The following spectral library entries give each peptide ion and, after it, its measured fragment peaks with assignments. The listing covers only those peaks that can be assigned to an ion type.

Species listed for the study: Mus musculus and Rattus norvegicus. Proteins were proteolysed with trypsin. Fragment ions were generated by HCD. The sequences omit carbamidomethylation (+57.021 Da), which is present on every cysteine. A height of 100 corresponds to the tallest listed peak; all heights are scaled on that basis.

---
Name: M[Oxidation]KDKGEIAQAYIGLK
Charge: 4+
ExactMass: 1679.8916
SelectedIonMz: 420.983
mass: [101.072,102.056,129.103,130.087,136.076,147.114,260.199,317.220,352.200,409.708,430.305,445.230,509.256,593.365,664.410,705.316,818.405,889.447]
abundance: [12,4,42,24,100,35,8,43,10,4,34,7,7,11,5,4,4,4]
annotation: ["imm(Q)","imm(E)","y1-H2O","y1-NH3","imm(Y)","y1","y2","y3","y13(4+)","b7(2+)","y4","b8(2+)","b9(2+)","y5","y6","b6","b7","b8"]
Probability correct: 99%